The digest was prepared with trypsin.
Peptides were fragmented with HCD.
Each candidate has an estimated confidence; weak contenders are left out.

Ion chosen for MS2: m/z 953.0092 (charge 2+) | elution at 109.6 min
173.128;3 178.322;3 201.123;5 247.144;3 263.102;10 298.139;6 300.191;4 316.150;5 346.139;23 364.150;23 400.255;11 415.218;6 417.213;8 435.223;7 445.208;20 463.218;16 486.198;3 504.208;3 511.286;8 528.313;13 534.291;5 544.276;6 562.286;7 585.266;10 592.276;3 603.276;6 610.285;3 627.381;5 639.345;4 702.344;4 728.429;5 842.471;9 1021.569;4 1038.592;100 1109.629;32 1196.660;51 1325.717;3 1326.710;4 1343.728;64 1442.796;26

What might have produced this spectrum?
FDTVVFSAPVNTVQGPVK
Match probability: 0.99

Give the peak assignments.
y4 400.255, y5 528.313, y6 627.381, y7 728.429, y8 842.471, y10 1038.592, y11 1109.629, y12 1196.660, y13 1343.728, y14 1442.796, b2 263.102, b3 364.150, b4 463.218, b5 562.286, y5-NH3 511.286, y10-NH3 1021.569, y13-H2O 1325.717, y13-NH3 1326.710, b3-H2O 346.139, b4-H2O 445.208, b5-H2O 544.276, a4 435.223, a5 534.291, internal TV-CO 173.128, internal TV 201.123, internal VF 247.144, internal DTV-H2O 298.139, internal TVV 300.191, internal DTV 316.150, internal DTVV 415.218, internal PVNTVQ 639.345

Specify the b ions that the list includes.
b2, b3, b4 and b5.

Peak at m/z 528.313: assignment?
For m/z 528.313, the assignment is y5: the last 5 residues (QGPVK), charge 1+.